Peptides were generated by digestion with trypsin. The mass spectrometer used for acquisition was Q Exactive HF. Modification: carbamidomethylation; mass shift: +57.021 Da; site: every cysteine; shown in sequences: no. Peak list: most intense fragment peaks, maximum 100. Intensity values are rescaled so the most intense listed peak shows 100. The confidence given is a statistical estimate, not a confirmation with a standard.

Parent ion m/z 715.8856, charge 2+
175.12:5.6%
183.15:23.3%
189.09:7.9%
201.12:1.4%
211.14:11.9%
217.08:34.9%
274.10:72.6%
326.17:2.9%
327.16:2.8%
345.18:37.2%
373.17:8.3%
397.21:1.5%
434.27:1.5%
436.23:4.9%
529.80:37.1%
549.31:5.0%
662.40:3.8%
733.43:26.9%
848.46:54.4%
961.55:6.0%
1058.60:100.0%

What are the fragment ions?
y(1) at 175.12 | y(4) at 436.23 | y(5) at 549.31 | y(6) at 662.40 | y(7) at 733.43 | y(8) at 848.46 | y(9) at 961.55 | y(10) at 1058.60 | y(10)++ at 529.80 | b(2) at 217.08 | b(3) at 274.10 | b(4) at 373.17 | a(2) at 189.09 | a(4) at 345.18 | internal-PI-CO at 183.15 | internal-PI at 211.14 | internal-PID at 326.17 | internal-PIDA at 397.21

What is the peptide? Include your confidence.
SEGVPIDAIIFGGR
Chance of being right: 0.99

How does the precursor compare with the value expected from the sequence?
The expected m/z is 715.8855, making the error +0.1 ppm.